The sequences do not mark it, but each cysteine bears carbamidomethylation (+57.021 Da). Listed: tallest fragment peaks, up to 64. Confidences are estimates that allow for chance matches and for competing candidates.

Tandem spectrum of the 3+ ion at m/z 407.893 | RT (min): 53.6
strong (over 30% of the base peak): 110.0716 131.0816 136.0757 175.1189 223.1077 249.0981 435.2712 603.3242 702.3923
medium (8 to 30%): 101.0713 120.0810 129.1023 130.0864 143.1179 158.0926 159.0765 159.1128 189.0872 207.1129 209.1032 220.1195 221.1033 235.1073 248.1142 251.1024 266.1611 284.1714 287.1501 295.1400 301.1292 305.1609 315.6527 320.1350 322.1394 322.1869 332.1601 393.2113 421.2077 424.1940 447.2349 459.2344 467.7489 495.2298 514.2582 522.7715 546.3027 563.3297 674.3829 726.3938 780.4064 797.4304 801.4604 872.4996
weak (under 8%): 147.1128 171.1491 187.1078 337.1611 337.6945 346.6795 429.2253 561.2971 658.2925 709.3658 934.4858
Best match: VSYAVVGVYHK
Estimated confidence: 99%
Calculated monoisotopic mass: 1220.6554 Da
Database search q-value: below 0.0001
Neutral mass: 1220.657 Da
Peak assignments: 136.08 -> immonium Y, 110.07 -> immonium H, 603.32 -> y5, 702.39 -> y6, 322.14 -> internal SYA, 284.17 -> y2, 421.21 -> b4, 447.23 -> y3, 872.50 -> y8, 546.30 -> y4, 159.11 -> a2, 801.46 -> y7, 266.16 -> y2-H2O, 129.10 -> y1-H2O, 393.21 -> a4, 332.16 -> b3-H2O, 130.09 -> y1-NH3, 147.11 -> y1, 187.11 -> b2, 429.23 -> y3-H2O
Another precursor seems to contribute: SAQHAYQLFR/3 at m/z 407.54, with 159.08 -> b2, 175.12 -> y1, 322.19 -> y2, 424.19 -> b4, 435.27 -> y3, 495.23 -> b5, 563.33 -> y4, 658.29 -> b6, 726.39 -> y5, 797.43 -> y6, 934.49 -> y7

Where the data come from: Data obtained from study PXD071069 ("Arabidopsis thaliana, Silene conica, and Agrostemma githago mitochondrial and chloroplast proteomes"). Experimental condition: organism: Arabidopsis thaliana; strain: Col-0; material: purified chloroplasts from rosette leaves; time: about 9 weeks after sowing; medium: potting mix, short day (10 h light); extract: PreOmics iST lysis, S-trap tryptic digest. Digestion enzyme: trypsin. Which instrument and fragmentation? Q Exactive HF and HCD.